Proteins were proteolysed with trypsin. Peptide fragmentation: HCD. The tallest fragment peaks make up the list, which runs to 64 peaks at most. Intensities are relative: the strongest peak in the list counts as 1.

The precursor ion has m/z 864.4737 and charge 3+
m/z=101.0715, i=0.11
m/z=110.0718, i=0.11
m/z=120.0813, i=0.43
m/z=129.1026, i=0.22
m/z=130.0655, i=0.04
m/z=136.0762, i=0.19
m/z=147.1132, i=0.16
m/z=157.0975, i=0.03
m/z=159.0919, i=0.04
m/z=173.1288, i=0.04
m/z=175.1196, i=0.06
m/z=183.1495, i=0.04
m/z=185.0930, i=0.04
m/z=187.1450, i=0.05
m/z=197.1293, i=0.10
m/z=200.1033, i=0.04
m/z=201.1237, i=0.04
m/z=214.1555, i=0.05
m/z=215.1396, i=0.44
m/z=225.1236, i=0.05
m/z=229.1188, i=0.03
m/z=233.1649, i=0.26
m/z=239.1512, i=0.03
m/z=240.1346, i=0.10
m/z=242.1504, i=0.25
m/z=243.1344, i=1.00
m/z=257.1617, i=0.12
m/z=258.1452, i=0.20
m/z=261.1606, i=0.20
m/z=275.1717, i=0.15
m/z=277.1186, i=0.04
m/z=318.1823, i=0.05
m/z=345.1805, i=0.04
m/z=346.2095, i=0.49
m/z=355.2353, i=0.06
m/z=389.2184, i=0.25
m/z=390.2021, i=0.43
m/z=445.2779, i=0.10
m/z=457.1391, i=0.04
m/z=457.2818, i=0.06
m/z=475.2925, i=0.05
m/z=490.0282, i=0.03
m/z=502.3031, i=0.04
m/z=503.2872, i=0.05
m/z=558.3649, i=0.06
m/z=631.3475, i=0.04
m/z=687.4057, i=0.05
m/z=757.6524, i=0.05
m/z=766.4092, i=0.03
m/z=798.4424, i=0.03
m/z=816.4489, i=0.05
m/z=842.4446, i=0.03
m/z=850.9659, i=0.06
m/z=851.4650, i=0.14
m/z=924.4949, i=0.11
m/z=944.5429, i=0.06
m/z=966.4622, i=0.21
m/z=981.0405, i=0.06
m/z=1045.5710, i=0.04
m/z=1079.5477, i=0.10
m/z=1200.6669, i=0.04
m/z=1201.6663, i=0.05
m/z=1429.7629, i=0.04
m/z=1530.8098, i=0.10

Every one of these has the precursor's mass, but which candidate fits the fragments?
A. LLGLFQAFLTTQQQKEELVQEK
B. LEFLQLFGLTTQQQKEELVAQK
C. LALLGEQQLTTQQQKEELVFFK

Answer: B, LEFLQLFGLTTQQQKEELVAQK. How many b and y ions match? 3 for A, 18 for B and 1 for C.

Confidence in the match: 99%
Interpreted peaks: 101.0715 imm Q, 120.0813 imm F, 129.1026 y1-H2O, 147.1132 y1, 200.1033 int. AQ, 214.1555 int. LQ-CO, 215.1396 a2, 225.1236 b2-H2O, 233.1649 int. FL-CO, 242.1504 int. LQ, 243.1344 b2, 257.1617 y2-H2O, 258.1452 y2-NH3, 261.1606 int. FL, 275.1717 y2, 277.1186 int. EF, 318.1823 int. LFG, 346.2095 y3, 355.2353 int. LQL, 389.2184 int. FLQ, 390.2021 b3, 445.2779 y4, 475.2925 a4, 502.3031 int. FLQL, 503.2872 b4, 558.3649 y5, 631.3475 b5, 687.4057 y6, 798.4424 y7-H2O, 816.4489 y7, 842.4446 y15-NH3++, 850.9659 y15++, 924.4949 y16++, 944.5429 y8, 981.0405 y17++, 1200.6669 y10, 1201.6663 y10 isotope, 1429.7629 y12, 1530.8098 y13